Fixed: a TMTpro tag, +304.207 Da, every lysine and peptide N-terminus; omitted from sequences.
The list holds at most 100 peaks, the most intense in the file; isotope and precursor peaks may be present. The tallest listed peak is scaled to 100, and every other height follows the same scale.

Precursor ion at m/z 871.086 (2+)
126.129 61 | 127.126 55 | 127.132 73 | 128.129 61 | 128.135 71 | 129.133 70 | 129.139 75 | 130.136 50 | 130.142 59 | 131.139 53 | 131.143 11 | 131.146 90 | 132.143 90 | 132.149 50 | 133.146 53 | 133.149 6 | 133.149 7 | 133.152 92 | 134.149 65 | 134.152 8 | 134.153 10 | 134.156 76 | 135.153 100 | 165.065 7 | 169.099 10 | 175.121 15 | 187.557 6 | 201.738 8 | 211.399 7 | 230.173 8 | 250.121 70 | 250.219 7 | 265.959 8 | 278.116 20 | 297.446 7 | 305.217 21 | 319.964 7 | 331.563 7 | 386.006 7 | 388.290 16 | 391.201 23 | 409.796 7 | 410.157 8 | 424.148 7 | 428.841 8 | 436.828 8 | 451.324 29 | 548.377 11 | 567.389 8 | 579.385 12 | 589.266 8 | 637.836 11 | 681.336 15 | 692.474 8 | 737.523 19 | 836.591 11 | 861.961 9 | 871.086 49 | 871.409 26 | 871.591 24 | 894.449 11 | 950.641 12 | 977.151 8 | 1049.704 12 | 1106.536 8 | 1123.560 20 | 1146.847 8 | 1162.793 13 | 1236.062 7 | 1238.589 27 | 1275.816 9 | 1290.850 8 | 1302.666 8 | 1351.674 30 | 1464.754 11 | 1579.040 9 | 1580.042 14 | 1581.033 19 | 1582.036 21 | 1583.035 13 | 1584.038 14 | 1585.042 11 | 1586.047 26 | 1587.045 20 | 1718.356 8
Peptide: KVNVLQK - 98%
Calculated mass: 1740.1443 Da
Explained intensity: 69%
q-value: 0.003
Protein's organism: Mus musculus
Peaks accounted for:
135.153: reporter
133.152: reporter
131.146: reporter
132.143: reporter
134.156: reporter
129.139: reporter
127.132: reporter
128.135: reporter
129.133: reporter
134.149: reporter
126.129: reporter
128.129: reporter
130.142: reporter
127.126: reporter
133.146: reporter
131.139: reporter
130.136: reporter
132.149: reporter
871.086: prec++
451.324: y1
871.591: prec++ isotope
305.217: cleaved tag
737.523: b1
1162.793: b5
950.641: b3
579.385: y2
1049.704: b4
836.591: b2
131.143: reporter
134.153: reporter
1290.850: b6
692.474: y3
134.152: reporter
133.149: reporter
133.149: reporter

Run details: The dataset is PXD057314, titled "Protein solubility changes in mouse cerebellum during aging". The sample under study is from Mus musculus. For digestion, trypsin was used. MS/MS on Orbitrap Exploris 480, fragmentation by HCD.